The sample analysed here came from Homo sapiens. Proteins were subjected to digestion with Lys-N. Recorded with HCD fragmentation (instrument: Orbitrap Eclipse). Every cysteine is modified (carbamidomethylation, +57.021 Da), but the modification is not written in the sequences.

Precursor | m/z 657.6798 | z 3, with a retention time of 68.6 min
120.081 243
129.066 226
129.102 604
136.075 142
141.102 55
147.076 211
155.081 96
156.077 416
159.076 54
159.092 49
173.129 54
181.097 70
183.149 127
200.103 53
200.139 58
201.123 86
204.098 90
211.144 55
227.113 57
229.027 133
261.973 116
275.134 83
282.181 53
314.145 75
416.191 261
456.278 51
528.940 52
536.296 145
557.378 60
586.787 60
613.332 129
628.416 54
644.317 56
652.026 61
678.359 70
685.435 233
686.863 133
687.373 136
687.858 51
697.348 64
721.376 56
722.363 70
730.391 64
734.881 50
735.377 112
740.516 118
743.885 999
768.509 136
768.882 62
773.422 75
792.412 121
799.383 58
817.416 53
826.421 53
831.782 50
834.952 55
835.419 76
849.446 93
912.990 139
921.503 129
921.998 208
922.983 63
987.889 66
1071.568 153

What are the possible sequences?
KKSQSVDINAPGFNPLAGAG (prob. 99%)

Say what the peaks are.
mz,ion
120.081,F immonium
129.066,y2-H2O
129.102,b2++
147.076,y2
155.081,int. PG
183.149,int. PL-CO
200.103,int. AGA
204.098,y3
211.144,int. PL
275.134,y4
282.181,int. PLA
416.191,int. PGFN
536.296,b10++
613.332,b12++
678.359,b13-NH3++
686.863,b13++
734.881,b14-H2O++
735.377,b14-NH3++
743.885,b14++
773.422,b7
792.412,b15++
912.990,b18++
1071.568,b10

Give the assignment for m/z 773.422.
m/z 773.422 is assigned as b7, that is, the first 7 residues (KKSQSVD), charge 1+.

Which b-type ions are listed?
b2, b7, b10, b12, b13, b14, b15 and b18.

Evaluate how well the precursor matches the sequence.
The error is -2.3 ppm relative to the theoretical m/z of 657.6813.

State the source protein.
Oxidation resistance protein 1 (OXR1, Q8N573), residues 12 to 31.